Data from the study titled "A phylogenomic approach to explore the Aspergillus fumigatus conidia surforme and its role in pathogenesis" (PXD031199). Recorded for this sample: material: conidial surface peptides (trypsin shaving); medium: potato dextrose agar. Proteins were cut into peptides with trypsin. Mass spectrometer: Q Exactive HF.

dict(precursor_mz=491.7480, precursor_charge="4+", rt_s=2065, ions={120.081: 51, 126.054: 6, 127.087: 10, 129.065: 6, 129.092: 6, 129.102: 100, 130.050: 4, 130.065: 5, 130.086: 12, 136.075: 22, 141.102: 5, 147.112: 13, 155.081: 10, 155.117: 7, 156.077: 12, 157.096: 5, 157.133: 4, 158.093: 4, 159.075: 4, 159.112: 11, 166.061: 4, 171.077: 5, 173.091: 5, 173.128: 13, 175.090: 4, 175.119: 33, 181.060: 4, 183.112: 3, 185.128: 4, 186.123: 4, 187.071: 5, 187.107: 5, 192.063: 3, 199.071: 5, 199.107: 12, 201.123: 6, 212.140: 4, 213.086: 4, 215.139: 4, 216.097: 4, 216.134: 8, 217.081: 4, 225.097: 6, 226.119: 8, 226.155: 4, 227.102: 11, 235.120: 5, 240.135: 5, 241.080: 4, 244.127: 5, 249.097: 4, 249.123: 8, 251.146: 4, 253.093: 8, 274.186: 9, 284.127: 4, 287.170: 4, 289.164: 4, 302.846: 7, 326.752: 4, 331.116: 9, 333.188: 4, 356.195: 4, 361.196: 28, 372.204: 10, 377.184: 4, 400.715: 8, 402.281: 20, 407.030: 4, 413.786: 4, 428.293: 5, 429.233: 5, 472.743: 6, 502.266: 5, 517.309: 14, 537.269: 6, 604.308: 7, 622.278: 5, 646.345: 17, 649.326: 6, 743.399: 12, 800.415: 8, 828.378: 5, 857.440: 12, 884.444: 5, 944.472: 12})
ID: ISKASQFEESGGPEDKVR, almost certain, 99%
PTMs: none; Molecular formula: C83H134N24O31; Calculated mass: 1962.9647 Da; Error: -0.9 ppm; Cleavages seen: 11 of 17; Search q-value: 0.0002; Measured neutral mass: 1962.963 Da; Order taken from the database: I1-S2, K3-E8
Peak labels: 175.119: y1, 274.186: y2, 402.281: y3, 517.309: y4, 646.345: y5, 743.399: y6, 372.204: y6++, 800.415: y7, 400.715: y7++, 857.440: y8, 429.233: y8++, 944.472: y9, 472.743: y9++, 537.269: y10++, 201.123: b2, 158.093: y1-NH3, 183.112: b2-H2O, 173.128: a2, 287.170: internal SKA, 120.081: Imm-F